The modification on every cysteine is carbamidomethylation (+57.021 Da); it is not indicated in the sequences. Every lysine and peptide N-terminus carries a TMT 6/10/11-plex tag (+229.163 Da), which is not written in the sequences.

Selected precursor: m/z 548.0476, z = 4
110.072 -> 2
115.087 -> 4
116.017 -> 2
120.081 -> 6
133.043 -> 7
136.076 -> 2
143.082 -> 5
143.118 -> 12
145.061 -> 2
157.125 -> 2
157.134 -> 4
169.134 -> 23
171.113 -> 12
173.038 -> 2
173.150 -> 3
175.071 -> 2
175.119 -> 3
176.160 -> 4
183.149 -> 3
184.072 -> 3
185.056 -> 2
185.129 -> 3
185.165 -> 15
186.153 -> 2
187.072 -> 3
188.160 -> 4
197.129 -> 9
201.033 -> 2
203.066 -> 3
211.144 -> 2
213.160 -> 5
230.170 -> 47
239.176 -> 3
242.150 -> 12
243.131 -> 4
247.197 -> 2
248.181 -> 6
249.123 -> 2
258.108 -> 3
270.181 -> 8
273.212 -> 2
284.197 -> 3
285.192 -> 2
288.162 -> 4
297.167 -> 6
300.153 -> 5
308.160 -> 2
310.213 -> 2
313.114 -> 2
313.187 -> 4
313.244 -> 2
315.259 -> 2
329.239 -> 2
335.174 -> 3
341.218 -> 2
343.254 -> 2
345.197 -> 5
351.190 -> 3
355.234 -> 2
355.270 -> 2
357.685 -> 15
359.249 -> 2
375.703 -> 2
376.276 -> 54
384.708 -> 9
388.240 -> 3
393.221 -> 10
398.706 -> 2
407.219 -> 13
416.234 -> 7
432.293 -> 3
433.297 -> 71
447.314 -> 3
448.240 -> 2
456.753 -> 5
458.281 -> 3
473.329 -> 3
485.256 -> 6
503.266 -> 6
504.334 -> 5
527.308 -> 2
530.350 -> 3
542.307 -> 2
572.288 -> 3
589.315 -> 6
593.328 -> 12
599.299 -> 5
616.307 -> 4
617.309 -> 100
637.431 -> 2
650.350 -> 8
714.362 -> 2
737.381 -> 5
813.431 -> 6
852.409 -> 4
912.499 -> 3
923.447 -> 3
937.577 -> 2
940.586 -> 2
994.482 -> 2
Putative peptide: DASNPVVIGLAADSGCGK, probability 0.99
Modified residues: only the fixed ones
Molecular formula: C87[13C]8H159N23[15N]2O31S
Theoretical neutral mass: 2188.1564 Da
Share of listed intensity explained: 73%
Cleavages seen: 15 of 17
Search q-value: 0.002
Peptide ends: one end was not made by the enzyme
Order not shown by the fragments: I8-L10
Peak identities:
* 115.087 = internal AA-CO
* 133.043 = C(cam) immonium
* 143.082 = internal AA
* 143.118 = internal IG-CO
* 145.061 = internal SG
* 157.134 = internal LA-CO
* 169.134 = internal PV-CO
* 171.113 = internal IG
* 175.071 = internal DS-CO
* 185.056 = internal DS-H2O
* 185.129 = internal LA
* 185.165 = internal VI-CO
* 187.072 = internal AD
* 197.129 = internal PV
* 203.066 = internal DS
* 213.160 = internal VI
* 230.170 = whole tag
* 242.150 = internal GLA
* 258.108 = internal AAD
* 270.181 = internal VIG
* 284.197 = internal IGL
* 297.167 = y3++
* 313.187 = internal GLAA
* 345.197 = b1
* 355.234 = internal IGLA
* 359.249 = y1-NH3
* 376.276 = y1
* 388.240 = a2
* 416.234 = b2
* 433.297 = y2
* 485.256 = b3-H2O
* 503.266 = b3
* 589.315 = a4
* 593.328 = y3
* 599.299 = b4-H2O
* 617.309 = b4
* 650.350 = y4
* 714.362 = b5
* 737.381 = y5
* 813.431 = b6
* 852.409 = y6
* 912.499 = b7
* 923.447 = y7
* 994.482 = y8

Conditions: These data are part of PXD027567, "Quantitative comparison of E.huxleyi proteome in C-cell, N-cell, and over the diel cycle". The sample material stems from Emiliania huxleyi. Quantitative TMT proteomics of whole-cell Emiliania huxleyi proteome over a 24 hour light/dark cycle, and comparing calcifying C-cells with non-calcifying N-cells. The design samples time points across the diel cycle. Digested with trypsin. The fragmentation method was HCD, and the measurements were made on Q Exactive HF.